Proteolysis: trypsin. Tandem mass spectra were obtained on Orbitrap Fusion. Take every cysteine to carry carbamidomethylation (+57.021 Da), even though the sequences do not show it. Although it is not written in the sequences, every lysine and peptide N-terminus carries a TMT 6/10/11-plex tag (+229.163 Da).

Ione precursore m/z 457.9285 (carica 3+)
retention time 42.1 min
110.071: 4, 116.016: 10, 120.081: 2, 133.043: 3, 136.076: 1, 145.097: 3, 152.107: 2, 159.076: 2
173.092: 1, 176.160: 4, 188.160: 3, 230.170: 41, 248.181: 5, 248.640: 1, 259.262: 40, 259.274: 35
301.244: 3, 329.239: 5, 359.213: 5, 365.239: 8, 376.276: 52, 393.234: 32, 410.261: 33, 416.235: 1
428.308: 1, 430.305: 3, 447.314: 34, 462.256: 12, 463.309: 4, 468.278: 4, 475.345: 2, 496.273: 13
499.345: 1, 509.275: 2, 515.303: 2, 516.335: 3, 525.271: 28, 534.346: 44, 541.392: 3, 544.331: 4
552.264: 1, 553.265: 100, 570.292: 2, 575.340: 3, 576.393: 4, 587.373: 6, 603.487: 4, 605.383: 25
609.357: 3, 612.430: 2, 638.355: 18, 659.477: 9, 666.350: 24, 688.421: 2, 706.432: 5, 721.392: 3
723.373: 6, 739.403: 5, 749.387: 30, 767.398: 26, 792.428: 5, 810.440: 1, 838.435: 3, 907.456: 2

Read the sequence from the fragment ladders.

For precursor m/z 457.9285 and charge 3+: neutral mass 1370.764 Da.

Reading the y ions from the C-terminus, with water plus a proton (19.018) as the start:
y1 376.276: +357.258 = K(+229.16)
y2 447.314: +71.038 = A
y3 534.346: +87.032 = S
y4 605.383: +71.037 = A
y5 706.432: +101.049 = T
Subtract the last y ion from the whole peptide (MH+): 665.34 = an unresolved gap

b-ion series, N-terminus onward, starting at 1.007 (a proton):
b1 393.234: +392.227 = Y with the terminal +229.16
b2 553.265: +160.031 = C(+57.02)
b3 666.350: +113.085 = L/I
b4 767.398: +101.048 = T
b5 838.435: +71.037 = A
MH+ - H2O - last b ion: 515.33 = an unresolved gap

We match the spectrum to YCLTASAK, calculated mass 1370.763 Da. The mass differences alone cannot distinguish L from I.

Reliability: 99%
Assigned peaks: 553.265 [b2], 376.276 [y1], 534.346 [y3], 230.170 [tag ion], 447.314 [y2], 410.261 [y6 2+], 393.234 [b1], 749.387 [b4-H2O], 525.271 [a2], 767.398 [b4], 605.383 [y4], 666.350 [b3], 638.355 [a3], 365.239 [a1], 587.373 [y4-H2O], 706.432 [y5], 739.403 [a4], 516.335 [y3-H2O], 133.043 [C(cam) immonium], 145.097 [TA-CO internal], 838.435 [b5], 159.076 [AS internal], 688.421 [y5-H2O], 907.456 [b6-H2O], 810.440 [a5], 173.092 [TA internal], 136.076 [Y immonium]